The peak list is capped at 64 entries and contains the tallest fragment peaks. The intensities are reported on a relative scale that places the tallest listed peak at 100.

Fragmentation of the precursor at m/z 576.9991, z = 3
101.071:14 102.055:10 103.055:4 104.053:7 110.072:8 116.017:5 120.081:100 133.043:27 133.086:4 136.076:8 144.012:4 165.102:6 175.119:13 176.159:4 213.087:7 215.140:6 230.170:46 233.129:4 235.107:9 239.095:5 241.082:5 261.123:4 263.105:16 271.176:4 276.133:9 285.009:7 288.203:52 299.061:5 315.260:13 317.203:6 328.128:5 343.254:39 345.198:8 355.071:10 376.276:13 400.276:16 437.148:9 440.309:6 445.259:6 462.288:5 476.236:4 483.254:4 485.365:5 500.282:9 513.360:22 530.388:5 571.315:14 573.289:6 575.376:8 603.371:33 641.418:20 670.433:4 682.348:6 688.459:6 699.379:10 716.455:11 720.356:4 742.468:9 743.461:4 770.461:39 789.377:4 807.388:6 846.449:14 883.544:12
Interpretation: (tmt)-LGLQELFQAPDLR [very strong]
Chemical formula: C76[13C]4H130N19[15N]O22
Error: -1.1 ppm
Observed mass: 1727.975 Da
Labelled peaks: 101.071 immonium Q; 102.055 immonium E; 120.081 immonium F; 175.119 y1; 213.087 int PD; 230.170 tag ion; 271.176 y2-17; 276.133 int FQ; 288.203 y2; 315.260 a1; 343.254 b1; 400.276 b2; 483.254 y4-17; 485.365 a3; 500.282 y4; 513.360 b3; 571.315 y5; 641.418 b4; 682.348 y6-17; 699.379 y6; 742.468 a5; 770.461 b5; 846.449 y7; 883.544 b6

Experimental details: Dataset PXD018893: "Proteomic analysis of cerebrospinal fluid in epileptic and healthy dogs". Sample species: Canis lupus familiaris. CSF proteins (35 µg) reduced, alkylated, acetone-precipitated, trypsin-digested, TMT sixplex labelled with pooled internal standard; nanoLC on 50 cm PepMap C18, 120 min gradient, Q Exactive Plus positive mode DDA Top8 with HCD. Sample conditions: material: cerebrospinal fluid. The protein sample was treated with trypsin for digestion. The peptides were measured on Q Exactive Plus.